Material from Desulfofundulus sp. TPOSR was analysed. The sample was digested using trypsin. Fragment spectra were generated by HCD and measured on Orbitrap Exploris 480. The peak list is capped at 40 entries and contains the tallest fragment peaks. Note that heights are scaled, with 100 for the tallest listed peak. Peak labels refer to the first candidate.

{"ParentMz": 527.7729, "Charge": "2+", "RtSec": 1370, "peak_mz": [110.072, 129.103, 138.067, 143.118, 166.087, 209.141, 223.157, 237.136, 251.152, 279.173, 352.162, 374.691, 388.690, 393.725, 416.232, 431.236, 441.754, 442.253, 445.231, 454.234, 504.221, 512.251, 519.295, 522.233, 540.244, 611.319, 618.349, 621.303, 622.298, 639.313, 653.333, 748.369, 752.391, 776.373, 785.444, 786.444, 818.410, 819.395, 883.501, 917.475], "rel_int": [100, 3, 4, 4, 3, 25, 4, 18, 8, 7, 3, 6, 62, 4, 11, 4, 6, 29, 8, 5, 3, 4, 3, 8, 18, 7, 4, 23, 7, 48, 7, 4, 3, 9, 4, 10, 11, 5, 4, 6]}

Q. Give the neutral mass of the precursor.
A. Mass (neutral) 1053.531 Da, computed as (m/z − 1.00728) × 2.

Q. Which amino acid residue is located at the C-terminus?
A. Phenylalanine, symbol F.

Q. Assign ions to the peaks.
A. 166.087 y1+ +F; 279.173 y2+ +L; 416.232 y3+ +H; 818.410 y7+; 917.475 y8+ +V; 237.136 b2+ +HV; 352.162 b3+ +D; 540.244 b5+ +ST; 639.313 b6+ +V; 776.373 b7+ +H; 388.690 b7++; 445.231 b8++ +L; 522.233 b5-H2O+; 621.303 b6-H2O+; 209.141 a2+; 512.251 a5+; 611.319 a6+; 223.157 internal HL-CO; 251.152 internal HL; 110.072 H immonium

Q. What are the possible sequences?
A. HVDSTVHLF
Assignment confidence: 0.99

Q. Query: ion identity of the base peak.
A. m/z 110.072 is identified as H immonium, representing the immonium ion of histidine.

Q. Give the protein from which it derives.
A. Adenylyl-sulfate reductase subunit alpha (aprA, A0A6N7ITY8, Desulfofundulus thermobenzoicus), residues 100 to 108; it is shared, with other genes numbering 2.

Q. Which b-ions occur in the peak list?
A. b2, b3, b5, b6, b7 and b8.